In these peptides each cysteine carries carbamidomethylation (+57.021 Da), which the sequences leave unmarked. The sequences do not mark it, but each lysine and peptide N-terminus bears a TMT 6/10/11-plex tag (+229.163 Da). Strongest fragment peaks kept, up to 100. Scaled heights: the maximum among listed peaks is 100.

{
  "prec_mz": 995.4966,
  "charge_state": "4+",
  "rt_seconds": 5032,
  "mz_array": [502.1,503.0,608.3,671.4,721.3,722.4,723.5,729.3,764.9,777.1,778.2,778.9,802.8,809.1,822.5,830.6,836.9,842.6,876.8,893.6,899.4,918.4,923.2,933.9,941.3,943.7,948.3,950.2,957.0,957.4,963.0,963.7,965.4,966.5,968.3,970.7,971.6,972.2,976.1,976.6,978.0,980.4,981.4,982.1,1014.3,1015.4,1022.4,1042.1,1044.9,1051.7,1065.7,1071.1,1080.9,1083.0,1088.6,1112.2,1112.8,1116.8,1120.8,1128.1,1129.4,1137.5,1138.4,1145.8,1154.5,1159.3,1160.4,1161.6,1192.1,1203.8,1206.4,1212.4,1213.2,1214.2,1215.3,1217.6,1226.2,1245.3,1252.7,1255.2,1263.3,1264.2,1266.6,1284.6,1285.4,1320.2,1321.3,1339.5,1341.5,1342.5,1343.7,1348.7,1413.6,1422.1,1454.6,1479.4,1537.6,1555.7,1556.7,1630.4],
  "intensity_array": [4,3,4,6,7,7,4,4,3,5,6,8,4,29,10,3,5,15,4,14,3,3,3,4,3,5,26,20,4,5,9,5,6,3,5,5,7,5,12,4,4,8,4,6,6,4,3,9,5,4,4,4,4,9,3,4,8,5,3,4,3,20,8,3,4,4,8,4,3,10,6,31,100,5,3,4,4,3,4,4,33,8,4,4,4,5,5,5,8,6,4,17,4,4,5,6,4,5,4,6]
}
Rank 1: SYQLTAEDFGLTPYHQEQLAGGTPEENRDILTR (firm, 99%)
Formula: C171[13C]4H269N46[15N]O59; Precursor error: -0.6 ppm; Bonds covered: 12 of 32; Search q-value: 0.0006; Protein match: Bifunctional protein TrpGD (trpGD, P00904); Position in protein: 442-474; Organism: Escherichia coli; Observed mass: 3977.957 Da; Order not shown by the fragments: S1-Q3, P13-Q16, E17-D29, I30-R33
Ion assignments: 502.1: y4, 950.2: y17(2+), 1212.4: y21(2+), 809.1: y21(3+), 1263.3: y22(2+), 842.6: y22(3+), 948.3: y25(3+), 608.3: b3, 721.3: b4, 822.5: b5, 893.6: b6, 1022.4: b7, 1137.5: b8, 1284.6: b9, 1341.5: b10, 1454.6: b11, 1555.7: b12, 1203.8: y21-H2O(2+), 1266.6: b9-H2O, 1138.4: b8 13C, 1285.4: b9 13C, 1342.5: b10 13C, 1556.7: b12 13C

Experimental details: The sample comes from Escherichia coli. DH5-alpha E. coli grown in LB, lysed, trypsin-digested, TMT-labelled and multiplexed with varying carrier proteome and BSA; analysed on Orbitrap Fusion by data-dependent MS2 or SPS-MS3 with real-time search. The digest was prepared with trypsin. Fragmentation: CID; instrument: Orbitrap Fusion. Low-resolution MS/MS; allow 0.5 m/z on fragment masses.